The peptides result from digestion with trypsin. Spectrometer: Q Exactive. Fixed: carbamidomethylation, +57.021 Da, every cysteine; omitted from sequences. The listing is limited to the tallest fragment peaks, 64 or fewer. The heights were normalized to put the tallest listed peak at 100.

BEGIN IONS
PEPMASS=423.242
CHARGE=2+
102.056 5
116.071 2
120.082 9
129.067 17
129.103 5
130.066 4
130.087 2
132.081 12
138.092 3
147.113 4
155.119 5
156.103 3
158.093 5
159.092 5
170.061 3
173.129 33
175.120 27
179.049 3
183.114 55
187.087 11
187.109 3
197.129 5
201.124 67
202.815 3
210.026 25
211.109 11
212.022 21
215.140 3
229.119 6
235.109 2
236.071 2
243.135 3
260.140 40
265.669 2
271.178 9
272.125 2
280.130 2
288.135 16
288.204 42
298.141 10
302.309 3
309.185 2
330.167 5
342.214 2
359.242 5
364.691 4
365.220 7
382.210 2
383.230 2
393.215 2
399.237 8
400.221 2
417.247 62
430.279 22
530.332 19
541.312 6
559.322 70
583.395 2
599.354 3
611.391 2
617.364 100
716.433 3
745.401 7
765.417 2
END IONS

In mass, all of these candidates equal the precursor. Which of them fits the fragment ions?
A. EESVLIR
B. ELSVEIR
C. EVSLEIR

EVSLEIR (C).

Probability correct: 0.99
Peak labels: y1 175.120 | y2 288.204 | y3 417.247 | y4 530.332 | y4++ 265.669 | y5 617.364 | y5++ 309.185 | y6 716.433 | b2 229.119 | y1-NH3 158.093 | y2-NH3 271.178 | y3-H2O 399.237 | y3-NH3 400.221 | y5-H2O 599.354 | b2-H2O 211.109 | b3-H2O 298.141 | a1 102.056 | a2 201.124 | internal-VS 187.109 | internal-LE-CO 215.140 | internal-LE 243.135 | internal-SLE 330.167